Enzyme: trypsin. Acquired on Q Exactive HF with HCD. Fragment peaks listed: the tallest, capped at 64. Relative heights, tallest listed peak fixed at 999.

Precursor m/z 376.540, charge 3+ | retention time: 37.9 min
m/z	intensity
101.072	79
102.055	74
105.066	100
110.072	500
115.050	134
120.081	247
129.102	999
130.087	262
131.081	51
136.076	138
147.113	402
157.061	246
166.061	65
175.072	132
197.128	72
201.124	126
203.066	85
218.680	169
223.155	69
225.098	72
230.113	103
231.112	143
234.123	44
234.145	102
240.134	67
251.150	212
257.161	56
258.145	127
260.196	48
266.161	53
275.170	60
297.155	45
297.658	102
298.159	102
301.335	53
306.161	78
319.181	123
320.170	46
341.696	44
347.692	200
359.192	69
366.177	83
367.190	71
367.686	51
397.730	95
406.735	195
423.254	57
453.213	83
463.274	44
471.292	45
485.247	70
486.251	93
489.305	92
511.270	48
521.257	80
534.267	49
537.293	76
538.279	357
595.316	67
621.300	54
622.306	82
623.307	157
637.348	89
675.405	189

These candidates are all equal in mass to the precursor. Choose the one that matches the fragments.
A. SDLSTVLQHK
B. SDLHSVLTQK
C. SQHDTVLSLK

B, i.e. SDLHSVLTQK. Series b and y, matched ions: 4 for A, 8 for B and 2 for C.

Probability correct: 0.99
Peak labels:
129.102,y1-H2O
110.072,immonium H
147.113,y1
130.087,y1-NH3
406.735,y7 2+
675.405,y6
175.072,a2
258.145,y2-NH3
397.730,y7-H2O 2+
489.305,y4
203.066,b2
453.213,b4
366.177,int. DLH
101.072,immonium Q
359.192,y3-NH3
275.170,y2
257.161,y2-H2O
621.300,b6-H2O
471.292,y4-H2O
463.274,y8 2+